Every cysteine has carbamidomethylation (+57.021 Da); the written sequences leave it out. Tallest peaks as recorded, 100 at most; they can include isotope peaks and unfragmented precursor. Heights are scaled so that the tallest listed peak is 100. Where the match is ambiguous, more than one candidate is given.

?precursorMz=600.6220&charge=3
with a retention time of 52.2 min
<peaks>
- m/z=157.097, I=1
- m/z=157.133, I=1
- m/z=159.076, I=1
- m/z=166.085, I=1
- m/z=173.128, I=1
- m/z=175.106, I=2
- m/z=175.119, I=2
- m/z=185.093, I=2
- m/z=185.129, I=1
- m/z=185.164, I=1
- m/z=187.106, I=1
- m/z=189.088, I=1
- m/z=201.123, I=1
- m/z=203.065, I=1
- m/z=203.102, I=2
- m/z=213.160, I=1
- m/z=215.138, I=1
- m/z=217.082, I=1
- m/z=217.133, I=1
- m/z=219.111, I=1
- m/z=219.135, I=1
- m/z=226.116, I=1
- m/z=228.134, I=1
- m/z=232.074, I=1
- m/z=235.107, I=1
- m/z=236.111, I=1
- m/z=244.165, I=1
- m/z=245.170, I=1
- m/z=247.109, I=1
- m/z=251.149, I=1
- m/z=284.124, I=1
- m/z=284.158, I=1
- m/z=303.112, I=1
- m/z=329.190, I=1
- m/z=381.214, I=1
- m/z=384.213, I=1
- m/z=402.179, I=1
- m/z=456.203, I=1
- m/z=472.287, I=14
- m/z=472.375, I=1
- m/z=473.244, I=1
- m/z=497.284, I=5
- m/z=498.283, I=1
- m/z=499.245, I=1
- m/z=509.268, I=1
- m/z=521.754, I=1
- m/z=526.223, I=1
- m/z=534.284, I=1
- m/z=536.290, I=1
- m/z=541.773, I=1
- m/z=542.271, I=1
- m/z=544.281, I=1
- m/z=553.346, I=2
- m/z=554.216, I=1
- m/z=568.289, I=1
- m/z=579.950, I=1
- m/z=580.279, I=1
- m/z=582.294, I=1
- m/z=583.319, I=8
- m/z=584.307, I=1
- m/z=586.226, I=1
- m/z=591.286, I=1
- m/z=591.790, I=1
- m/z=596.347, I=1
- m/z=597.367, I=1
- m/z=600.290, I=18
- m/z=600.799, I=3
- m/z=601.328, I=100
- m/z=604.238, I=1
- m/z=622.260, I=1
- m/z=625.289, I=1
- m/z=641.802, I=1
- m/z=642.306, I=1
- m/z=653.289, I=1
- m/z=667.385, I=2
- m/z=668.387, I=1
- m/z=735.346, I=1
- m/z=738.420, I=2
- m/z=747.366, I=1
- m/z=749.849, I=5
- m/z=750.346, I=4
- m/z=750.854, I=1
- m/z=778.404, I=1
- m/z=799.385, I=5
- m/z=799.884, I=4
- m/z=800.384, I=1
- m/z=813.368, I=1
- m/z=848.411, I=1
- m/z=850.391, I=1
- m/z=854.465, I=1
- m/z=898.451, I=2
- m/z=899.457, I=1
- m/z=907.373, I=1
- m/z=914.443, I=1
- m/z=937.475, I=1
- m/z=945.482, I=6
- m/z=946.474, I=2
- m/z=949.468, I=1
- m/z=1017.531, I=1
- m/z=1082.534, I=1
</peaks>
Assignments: 175.119 is y1 +R | 622.260 is y5 | 735.346 is y6 +L | 945.482 is y8 +PL | 473.244 is y8²⁺ | 1082.534 is y9 +H | 541.773 is y9²⁺ | 749.849 is y13²⁺ | 799.385 is y14²⁺ +V | 203.102 is b2 +TT | 813.368 is b15²⁺ | 185.093 is b2-H2O | 284.158 is b3-H2O | 175.106 is a2 | 542.271 is y9²⁺ M+1 | 750.346 is y13²⁺ M+1 | 750.854 is y13²⁺ M+2 | 799.884 is y14²⁺ M+1 | 800.384 is y14²⁺ M+2
Candidate: TTVSEAEHPLLCEGTR - 99%
PTMs: only the fixed ones; Monoisotopic mass: 1798.8520 Da; Precursor mass error: -4.3 ppm; Matched intensity: 16%; Bonds covered: 7 of 15; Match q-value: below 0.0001; Precursor neutral mass: 1798.844 Da; Order not fixed by the main ion series: S4-E7, P9-L10, C12-T15

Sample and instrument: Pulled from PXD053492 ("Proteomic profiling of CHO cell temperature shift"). Source species: Cricetulus griseus. Sample conditions: strain: CHO-K1 (monoclonal antibody producing); material: cells; medium: SFM-II; treatment: temperature shift to 31 °C. The digest was prepared with trypsin. Spectra were acquired by HCD fragmentation; the instrument was Orbitrap Eclipse.